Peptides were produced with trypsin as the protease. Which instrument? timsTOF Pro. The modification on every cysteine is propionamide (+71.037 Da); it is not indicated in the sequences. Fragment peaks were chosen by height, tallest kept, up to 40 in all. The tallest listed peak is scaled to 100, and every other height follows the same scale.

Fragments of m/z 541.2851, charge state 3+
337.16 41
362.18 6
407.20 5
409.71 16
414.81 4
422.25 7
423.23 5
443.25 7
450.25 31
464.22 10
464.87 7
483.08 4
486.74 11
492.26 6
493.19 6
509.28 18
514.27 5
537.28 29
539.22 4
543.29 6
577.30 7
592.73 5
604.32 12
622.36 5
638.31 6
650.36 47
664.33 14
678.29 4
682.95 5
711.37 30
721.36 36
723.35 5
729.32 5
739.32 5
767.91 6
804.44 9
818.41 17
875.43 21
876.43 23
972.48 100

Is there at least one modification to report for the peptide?
None to report.

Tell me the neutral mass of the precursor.
1620.833 Da, i.e. (m/z − 1.00728) × 3.

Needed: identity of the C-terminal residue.
It is lysine (K).

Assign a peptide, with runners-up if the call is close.
SLAQHIPGPGSIEGMK, confident, 99%

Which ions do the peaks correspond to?
y4 464.22
y5 577.30
y6 664.33
y7 721.36
y8 818.41
y8++ 409.71
y9 875.43
y10 972.48
y10++ 486.74
y11++ 543.29
y14++ 711.37
y15++ 767.91
b5 537.28
b6 650.36
b8 804.44
b11-H2O++ 514.27
a5 509.28
internal AQH 337.16
internal LAQH 450.25
y9 M+1 876.43

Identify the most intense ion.
m/z 972.48, ion y10, the last 10 residues (PGPGSIEGMK), charge 1+.